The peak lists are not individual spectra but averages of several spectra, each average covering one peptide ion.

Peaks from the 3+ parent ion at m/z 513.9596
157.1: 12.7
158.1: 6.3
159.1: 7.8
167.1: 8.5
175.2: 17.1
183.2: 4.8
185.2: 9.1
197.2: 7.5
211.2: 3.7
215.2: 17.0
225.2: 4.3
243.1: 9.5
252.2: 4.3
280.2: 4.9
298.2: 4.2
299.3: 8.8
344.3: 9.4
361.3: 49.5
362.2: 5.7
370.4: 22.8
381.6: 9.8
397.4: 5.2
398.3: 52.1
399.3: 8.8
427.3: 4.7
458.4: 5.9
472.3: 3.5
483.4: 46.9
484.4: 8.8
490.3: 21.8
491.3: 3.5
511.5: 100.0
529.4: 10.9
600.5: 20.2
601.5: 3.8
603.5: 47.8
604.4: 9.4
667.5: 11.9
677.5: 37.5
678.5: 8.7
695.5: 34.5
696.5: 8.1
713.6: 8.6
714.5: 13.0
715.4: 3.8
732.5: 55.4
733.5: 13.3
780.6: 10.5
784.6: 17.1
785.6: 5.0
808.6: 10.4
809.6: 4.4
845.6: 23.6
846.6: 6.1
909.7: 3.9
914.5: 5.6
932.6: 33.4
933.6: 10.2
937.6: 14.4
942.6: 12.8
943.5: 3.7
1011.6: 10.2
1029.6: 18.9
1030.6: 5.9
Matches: {"RAAVLPSLELEWR": 0.99}
Mods: none
Backbone bonds with an ion: 10 of 12
Marked peaks: 157.1 [y(1)-18], 159.1 [immonium W], 175.2 [y(1)], 211.2 [b(2)-17], 299.3 [b(3)], 344.3 [y(2)-17], 361.3 [y(2)], 362.2 [y(2) M+1], 370.4 [a(4)], 398.3 [b(4)], 399.3 [b(4) M+1], 472.3 [y(3)-18], 483.4 [a(5)], 490.3 [y(3)], 491.3 [y(3) M+1], 511.5 [b(5)], 603.5 [y(4)], 604.4 [y(4) M+1], 677.5 [b(7)-18], 678.5 [b(7)-18 M+1], 695.5 [b(7)], 696.5 [b(7) M+1], 714.5 [y(5)-18], 732.5 [y(5)], 733.5 [y(5) M+1], 808.6 [b(8)], 809.6 [b(8) M+1], 845.6 [y(6)], 846.6 [y(6) M+1], 914.5 [y(7)-18], 932.6 [y(7)], 933.6 [y(7) M+1], 937.6 [b(9)], 1011.6 [y(8)-18], 1029.6 [y(8)], 1030.6 [y(8) M+1]

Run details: The sample under study is from Zea mays. Ion dissociation was performed by HCD. Fragment tolerance: 0.5 m/z.